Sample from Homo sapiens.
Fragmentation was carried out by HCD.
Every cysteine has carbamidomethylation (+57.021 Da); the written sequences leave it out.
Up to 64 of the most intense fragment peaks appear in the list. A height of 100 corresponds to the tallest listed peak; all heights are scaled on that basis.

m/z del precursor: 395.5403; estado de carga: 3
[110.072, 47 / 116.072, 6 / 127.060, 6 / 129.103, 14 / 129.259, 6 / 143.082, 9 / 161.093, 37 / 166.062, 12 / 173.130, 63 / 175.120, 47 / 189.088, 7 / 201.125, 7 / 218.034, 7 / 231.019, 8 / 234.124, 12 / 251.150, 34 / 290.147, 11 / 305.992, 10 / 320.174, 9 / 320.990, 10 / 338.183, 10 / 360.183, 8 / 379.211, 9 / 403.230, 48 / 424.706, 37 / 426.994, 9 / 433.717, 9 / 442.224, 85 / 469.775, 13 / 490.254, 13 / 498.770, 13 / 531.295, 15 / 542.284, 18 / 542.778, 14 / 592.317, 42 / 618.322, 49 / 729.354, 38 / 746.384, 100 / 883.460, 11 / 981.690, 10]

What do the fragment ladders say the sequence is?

Precursor m/z 395.5403, charge 3+, neutral mass 1183.599 Da.

y series (read from the C-terminus; start 19.018, water plus a proton):
y1 175.120: +156.102 = R
y2 290.147: +115.027 = D
y3 403.230: +113.083 = L/I
y4 531.295: +128.065 = Q
y5 618.322: +87.027 = S
y6 746.384: +128.062 = Q
From the end of the y ladder to the whole peptide (MH+): 438.22 = an unread stretch

Together the steps give <438.22>QSQLDR, with each open stretch written as its mass. Leu and Ile weigh the same, so both are written L.

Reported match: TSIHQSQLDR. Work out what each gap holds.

438.22 Da is TSIH, whose residues add up to 438.223.
Total: 1183.595 Da calculated, 1183.599 Da from the precursor.

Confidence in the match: 99%
Annotation:
m/z 746.384: y(6)
m/z 442.224: y(7)(2+)
m/z 173.130: internal SI-CO
m/z 618.322: y(5)
m/z 403.230: y(3)
m/z 175.120: y(1)
m/z 110.072: immonium H
m/z 729.354: y(6)-NH3
m/z 161.093: a(2)
m/z 251.150: internal IH
m/z 542.284: y(9)(2+)
m/z 531.295: y(4)
m/z 490.254: y(8)-NH3(2+)
m/z 498.770: y(8)(2+)
m/z 290.147: y(2)
m/z 338.183: internal SIH
m/z 433.717: y(7)-NH3(2+)
m/z 379.211: internal IHQ
m/z 320.174: internal SIH-H2O
m/z 201.125: internal SI
m/z 189.088: b(2)